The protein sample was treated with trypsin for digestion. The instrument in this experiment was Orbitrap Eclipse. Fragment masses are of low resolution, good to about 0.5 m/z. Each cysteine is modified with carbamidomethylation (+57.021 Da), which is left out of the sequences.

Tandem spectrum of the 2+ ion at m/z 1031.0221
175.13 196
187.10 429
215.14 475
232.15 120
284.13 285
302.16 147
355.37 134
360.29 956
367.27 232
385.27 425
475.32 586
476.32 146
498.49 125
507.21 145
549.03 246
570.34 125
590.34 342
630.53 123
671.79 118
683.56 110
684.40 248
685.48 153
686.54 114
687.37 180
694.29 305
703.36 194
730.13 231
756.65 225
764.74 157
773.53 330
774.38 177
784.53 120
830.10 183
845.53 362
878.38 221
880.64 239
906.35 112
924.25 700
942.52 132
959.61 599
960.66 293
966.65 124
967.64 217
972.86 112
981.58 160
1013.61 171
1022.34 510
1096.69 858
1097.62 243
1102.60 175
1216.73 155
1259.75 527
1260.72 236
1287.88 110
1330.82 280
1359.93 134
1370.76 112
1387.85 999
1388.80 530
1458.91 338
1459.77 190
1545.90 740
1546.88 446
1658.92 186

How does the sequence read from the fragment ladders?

The precursor's neutral mass is 2060.030 Da, given m/z 1031.0221 and charge 2+.

y ladder as read from the C-terminus, with water plus a proton (19.018) as the base:
y1 175.13: +156.11 = R
y2 232.15: +57.02 = G
y3 360.29: +128.14 = K/Q
y4 475.32: +115.03 = D
y5 590.34: +115.02 = D
y6 703.36: +113.02 = L/I
y8 845.53: +142.17 = maybe A + A
y9 959.61: +114.08 = N
y10 1096.69: +137.08 = H
y11 1259.75: +163.06 = Y
y12 1330.82: +71.07 = A
y13 1387.85: +57.03 = G
y14 1458.91: +71.06 = A
y15 1545.90: +86.99 = S
y16 1658.92: +113.02 = L/I
Mass difference, last y ion to MH+: 402.12 = a gap, not read here

b ions: N-terminus first, starting mass one proton (1.007):
b2 215.14: +214.13 = a gap consistent with D + V, or L/I + T
b3 302.16: +87.02 = S
b(n) 1102.60: +800.44 = a gap, not read here
b(n) 1216.73: +114.13 = N
b(n) 1287.88: +71.15 = A

Across the two ladders, b 302.16 to the complement of y 1658.92: 100.96 = T
Across the two ladders, b 1287.88 to the complement of y 703.36: 70.80 = A

That gives (214.13 Da)STLSAGAYHNAALDD(K/Q)GR; these steps do not settle the rest. Each L may be isoleucine.

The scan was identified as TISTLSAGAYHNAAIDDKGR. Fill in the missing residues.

TI accounts for the 214.13 gap (calc. 214.132).
Its calculated mass is 2060.029 Da, and the precursor gives 2060.030.

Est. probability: 0.99
Interpreted peaks: {"y13": 1387.85, "y3": 360.29, "y10": 1096.69, "y15": 1545.90, "y18++": 924.25, "y9": 959.61, "y4": 475.32, "y13 13C": 1388.80, "y11": 1259.75, "precursor-H2O++": 1022.34, "b2": 215.14, "y15 13C": 1546.88, "a2": 187.10, "b4-H2O": 385.27, "y8": 845.53, "y5": 590.34, "y14": 1458.91, "y15++": 773.53, "y13++": 694.29, "y9 13C": 960.66, "b3-H2O": 284.13, "y12": 1330.82, "y10++": 549.03, "y10 13C": 1097.62, "y17++": 880.64, "y11 13C": 1260.72, "y14++": 730.13, "y7-H2O": 756.65, "y1": 175.13, "y6": 703.36, "y14 13C": 1459.77, "y16": 1658.92, "y16++": 830.10, "b11": 1102.60, "b12": 1216.73, "b3": 302.16, "y4 13C": 476.32, "y9-NH3": 942.52, "b5-H2O": 498.49, "y11++": 630.53, "y2": 232.15, "b9-H2O": 784.53, "y13-NH3": 1370.76, "b13": 1287.88}